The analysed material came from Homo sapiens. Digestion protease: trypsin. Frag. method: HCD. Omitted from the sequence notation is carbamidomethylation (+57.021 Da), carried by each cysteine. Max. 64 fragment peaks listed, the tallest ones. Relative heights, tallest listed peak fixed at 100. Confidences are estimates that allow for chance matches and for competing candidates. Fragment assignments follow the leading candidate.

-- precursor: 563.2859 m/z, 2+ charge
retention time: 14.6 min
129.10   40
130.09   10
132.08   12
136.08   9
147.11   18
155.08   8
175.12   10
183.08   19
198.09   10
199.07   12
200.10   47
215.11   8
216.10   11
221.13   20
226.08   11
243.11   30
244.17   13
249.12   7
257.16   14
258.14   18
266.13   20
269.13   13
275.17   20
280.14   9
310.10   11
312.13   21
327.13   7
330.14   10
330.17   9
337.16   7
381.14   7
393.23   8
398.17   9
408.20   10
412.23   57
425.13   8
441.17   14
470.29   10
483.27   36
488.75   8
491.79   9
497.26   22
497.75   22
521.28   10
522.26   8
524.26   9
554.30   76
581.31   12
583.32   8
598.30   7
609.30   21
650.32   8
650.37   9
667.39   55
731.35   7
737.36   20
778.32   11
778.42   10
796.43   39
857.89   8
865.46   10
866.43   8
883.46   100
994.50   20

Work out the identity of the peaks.
m/z 883.46: y(8)
m/z 554.30: y(5)
m/z 412.23: y(3)
m/z 667.39: y(6)
m/z 129.10: y(1)-18
m/z 796.43: y(7)
m/z 483.27: y(4)
m/z 243.11: b(2)
m/z 497.26: y(9)-18^2+
m/z 497.75: y(9)-17^2+
m/z 312.13: b(3)-18
m/z 266.13: int. HQ
m/z 994.50: y(9)-17
m/z 275.17: y(2)
m/z 147.11: y(1)
m/z 258.14: y(2)-17
m/z 257.16: y(2)-18
m/z 441.17: b(4)-18
m/z 216.10: int. QS
m/z 226.08: b(2)-17
m/z 408.20: int. AAHQ
m/z 130.09: y(1)-17
m/z 330.14: b(3)
m/z 865.46: y(8)-18
m/z 778.42: y(7)-18
m/z 198.09: int. QS-18
m/z 330.17: int. SEL
m/z 280.14: int. AAH
m/z 650.37: y(6)-17
m/z 393.23: int. LAAH
m/z 215.11: a(2)
m/z 866.43: y(8)-17
m/z 337.16: int. AHQ

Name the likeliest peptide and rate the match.
1. [Carbamyl]-AQSELAAHQK: confident, 99%